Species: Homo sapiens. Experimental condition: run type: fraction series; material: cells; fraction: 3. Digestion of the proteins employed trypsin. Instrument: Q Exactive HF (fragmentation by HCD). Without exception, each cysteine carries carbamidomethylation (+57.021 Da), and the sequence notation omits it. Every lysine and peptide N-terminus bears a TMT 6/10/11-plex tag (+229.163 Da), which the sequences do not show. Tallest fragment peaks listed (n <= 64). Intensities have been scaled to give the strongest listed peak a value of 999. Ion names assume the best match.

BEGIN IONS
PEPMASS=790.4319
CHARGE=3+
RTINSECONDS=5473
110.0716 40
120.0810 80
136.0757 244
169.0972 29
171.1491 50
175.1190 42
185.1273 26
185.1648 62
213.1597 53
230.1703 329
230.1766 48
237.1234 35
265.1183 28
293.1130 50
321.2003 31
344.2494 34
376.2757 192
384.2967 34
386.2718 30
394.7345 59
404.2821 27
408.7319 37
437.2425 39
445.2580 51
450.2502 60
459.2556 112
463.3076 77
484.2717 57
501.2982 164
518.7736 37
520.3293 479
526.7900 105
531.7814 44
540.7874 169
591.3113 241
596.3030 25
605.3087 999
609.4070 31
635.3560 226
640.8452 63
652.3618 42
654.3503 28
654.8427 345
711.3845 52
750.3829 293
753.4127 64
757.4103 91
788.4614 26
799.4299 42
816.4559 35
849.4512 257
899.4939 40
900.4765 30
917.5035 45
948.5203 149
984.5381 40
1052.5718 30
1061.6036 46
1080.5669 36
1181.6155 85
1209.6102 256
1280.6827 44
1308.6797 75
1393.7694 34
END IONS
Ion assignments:
- 120.08: F immonium
- 136.08: Y immonium
- 169.10: int PA
- 185.16: int VI-CO
- 213.16: int VI
- 230.17: intact tag
- 237.12: int TY-CO
- 265.12: int TY
- 293.11: int YE
- 376.28: y1
- 386.27: b1
- 408.73: b5++
- 450.25: b6-H2O++
- 459.26: b6++
- 463.31: y2
- 484.27: b2-NH3
- 501.30: b2
- 520.33: y3
- 531.78: b7-H2O++
- 540.79: b7++
- 591.31: y14+++
- 596.30: b8-H2O++
- 605.31: b8++
- 635.36: y4
- 652.36: b4-NH3
- 654.84: b9++
- 711.38: b10++
- 750.38: y5
- 788.46: a5
- 799.43: b5-NH3
- 816.46: b5
- 849.45: y6
- 899.49: b6-H2O
- 900.48: b6-NH3
- 917.50: b6
- 948.52: y7
- 1052.57: a7
- 1061.60: y8
- 1080.57: b7
- 1181.62: a8
- 1209.61: b8
- 1280.68: a9
- 1308.68: b9
Interpretation: RDPAFTYEVIVVDDGSK (secure)
Intensity explained: 85%
Cleavages seen: 15 of 16
Protein match: Dolichyl-phosphate beta-glucosyltransferase (ALG5, Q9Y673)
Location: 97-113
Taxon: Homo sapiens
Measured neutral mass: 2368.274 Da
Order not shown by the fragments: A4-F5